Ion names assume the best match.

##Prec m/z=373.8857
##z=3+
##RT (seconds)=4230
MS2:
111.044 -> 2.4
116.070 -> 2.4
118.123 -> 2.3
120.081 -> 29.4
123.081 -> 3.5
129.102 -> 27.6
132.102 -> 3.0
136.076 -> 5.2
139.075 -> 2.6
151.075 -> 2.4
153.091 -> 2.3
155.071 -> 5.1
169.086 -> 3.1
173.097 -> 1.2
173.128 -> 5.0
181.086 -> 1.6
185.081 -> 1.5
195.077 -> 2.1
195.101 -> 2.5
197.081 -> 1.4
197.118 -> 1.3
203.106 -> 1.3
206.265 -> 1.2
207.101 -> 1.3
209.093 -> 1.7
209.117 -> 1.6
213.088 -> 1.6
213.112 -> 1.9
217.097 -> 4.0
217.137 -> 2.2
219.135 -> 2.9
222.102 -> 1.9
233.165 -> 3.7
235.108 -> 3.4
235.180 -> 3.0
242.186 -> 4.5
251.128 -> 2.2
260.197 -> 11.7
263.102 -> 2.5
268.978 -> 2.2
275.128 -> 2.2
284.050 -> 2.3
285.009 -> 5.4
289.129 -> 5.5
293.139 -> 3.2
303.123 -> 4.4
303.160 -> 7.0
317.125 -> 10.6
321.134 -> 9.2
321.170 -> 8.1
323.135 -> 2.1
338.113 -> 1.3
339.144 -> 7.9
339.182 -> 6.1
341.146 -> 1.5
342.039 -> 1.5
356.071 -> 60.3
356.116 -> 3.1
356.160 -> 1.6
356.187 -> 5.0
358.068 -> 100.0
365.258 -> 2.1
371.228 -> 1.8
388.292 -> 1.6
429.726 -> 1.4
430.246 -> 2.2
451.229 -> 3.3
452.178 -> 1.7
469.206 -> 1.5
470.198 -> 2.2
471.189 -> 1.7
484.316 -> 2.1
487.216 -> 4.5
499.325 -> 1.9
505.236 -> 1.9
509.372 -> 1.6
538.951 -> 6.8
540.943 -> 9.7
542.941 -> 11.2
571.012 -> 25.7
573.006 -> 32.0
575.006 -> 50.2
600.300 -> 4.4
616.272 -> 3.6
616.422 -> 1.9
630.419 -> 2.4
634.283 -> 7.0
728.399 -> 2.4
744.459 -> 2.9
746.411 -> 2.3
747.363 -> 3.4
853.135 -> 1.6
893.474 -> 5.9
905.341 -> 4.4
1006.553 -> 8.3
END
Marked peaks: y1 at 132.102; y2 at 260.197; y5 at 630.419; y6 at 744.459; y7^2 at 430.246; y8 at 1006.553; b6 at 747.363; y2-H2O at 242.186; y4-H2O at 484.316; a2 at 233.165; immonium F at 120.081
Match: IFDNKEIKL
ID confidence: highly likely
Formula: C52H86N12O15 | Matched intensity: 12% | Cleavages seen: 7 of 8 | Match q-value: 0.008 | Taxon: Homo sapiens | Order not shown by the fragments: K5-E6

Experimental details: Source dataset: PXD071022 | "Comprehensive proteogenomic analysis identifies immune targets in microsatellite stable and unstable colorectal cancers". The material is from Homo sapiens. Sample details: material: primary tumor tissue (rectum); clinical group: rectum adenocarcinoma; extract: HLA class I peptides (W6/32 immunoprecipitation). Protease treatment was omitted before the peptides were measured. Measurements were performed with Orbitrap Ascend as the instrument.